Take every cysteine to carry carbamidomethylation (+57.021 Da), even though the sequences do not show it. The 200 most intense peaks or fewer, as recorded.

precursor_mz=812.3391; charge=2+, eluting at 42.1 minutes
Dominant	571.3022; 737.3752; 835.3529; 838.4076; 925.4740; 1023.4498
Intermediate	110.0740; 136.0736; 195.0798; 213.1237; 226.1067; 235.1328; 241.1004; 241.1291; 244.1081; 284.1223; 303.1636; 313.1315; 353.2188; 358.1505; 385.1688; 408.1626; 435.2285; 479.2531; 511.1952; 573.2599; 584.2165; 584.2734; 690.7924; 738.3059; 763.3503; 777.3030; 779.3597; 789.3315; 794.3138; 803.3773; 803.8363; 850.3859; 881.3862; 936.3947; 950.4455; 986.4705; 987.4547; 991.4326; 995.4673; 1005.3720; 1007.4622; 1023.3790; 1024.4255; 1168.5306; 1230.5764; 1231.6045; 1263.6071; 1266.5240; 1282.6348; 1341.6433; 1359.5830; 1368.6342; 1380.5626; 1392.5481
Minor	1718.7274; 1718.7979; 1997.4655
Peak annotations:
ion	m/z
y(5)	571.3022
y(6)	738.3059
y(7)	835.3529
y(8)	936.3947
y(11)	1266.5240
y(12)	1380.5626
y(12)(2+)	690.7924
b(2)	244.1081
b(3)	358.1505
b(7)	789.3315
y(7)-H3PO4	737.3752
y(8)-H3PO4	838.4076
y(11)-H3PO4	1168.5306
b(5)-NH3	584.2165
precursor-H3PO4(2+)	763.3503
precursor-NH3(2+)	803.8363
Leading candidate: GWNGWSTPS(+79.97)PGNQR
Confidence: 0.90
Close rivals: nothing close
Mods: phosphorylation on S9
Formula: C67H95N22O24P
Monoisotopic mass: 1622.6627 Da
Precursor mass error: +0.6 ppm
Share of listed intensity explained: 45%
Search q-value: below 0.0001
Order not shown by the fragments: G1-W2, G4-S6, P10-R14

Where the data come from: The sample: organism: Hordeum vulgare; strain: Golden Promise; material: embryo; extract: phosphopeptide enrichment (HAMMOC, titania). The peptides come from proteins digested with trypsin. Spectra were acquired on TripleTOF 5600.